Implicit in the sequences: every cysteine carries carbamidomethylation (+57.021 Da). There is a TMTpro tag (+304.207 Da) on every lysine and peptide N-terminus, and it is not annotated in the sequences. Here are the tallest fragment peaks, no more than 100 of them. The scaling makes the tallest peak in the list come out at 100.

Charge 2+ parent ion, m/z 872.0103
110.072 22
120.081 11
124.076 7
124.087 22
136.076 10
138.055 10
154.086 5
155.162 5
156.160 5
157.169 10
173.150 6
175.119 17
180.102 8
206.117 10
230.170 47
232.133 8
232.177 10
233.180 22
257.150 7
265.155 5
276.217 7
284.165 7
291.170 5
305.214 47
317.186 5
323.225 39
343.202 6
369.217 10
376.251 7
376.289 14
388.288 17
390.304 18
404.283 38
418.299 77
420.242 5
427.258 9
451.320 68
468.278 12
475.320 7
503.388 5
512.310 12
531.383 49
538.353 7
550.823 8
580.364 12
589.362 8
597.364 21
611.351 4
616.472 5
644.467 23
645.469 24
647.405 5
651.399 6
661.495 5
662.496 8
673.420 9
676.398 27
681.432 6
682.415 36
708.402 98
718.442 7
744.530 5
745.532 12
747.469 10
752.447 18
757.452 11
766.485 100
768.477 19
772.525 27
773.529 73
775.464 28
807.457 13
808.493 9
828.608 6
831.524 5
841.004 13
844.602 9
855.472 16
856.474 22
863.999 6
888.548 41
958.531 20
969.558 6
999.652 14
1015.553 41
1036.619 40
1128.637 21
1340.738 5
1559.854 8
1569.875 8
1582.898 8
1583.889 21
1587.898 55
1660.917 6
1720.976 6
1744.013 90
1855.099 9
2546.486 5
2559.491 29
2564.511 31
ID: VANSVLFPCK 99%
Mods: only the fixed ones
Theoretical neutral mass: 1742.0046 Da
Intensity explained: 23%
Precursor neutral mass: 1742.006 Da
Fragment assignments:
Imm-F 120.081
cleaved tag 305.214
a1 376.289
b1 404.283
y1 451.320
b2 475.320
b3 589.362
y2 611.351
b4 676.398
y3 708.402
a5 747.469
b5-H2O 757.452
b5 775.464
y4 855.472
b6 888.548

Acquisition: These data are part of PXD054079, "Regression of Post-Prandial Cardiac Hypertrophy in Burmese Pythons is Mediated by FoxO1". Taxonomy: Python bivittatus. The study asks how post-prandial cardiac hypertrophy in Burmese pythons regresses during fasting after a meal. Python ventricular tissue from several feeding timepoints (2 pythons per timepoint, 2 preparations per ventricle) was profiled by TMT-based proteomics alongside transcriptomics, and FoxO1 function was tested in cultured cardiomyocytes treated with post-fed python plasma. Experimental condition: material: heart ventricle tissue; mixed: pooled feeding timepoints (TMT multiplex). Digest: trypsin. Mass spectrometer: Q Exactive HF-X. Charge deconvolution was applied to those fragments whose charge was readable.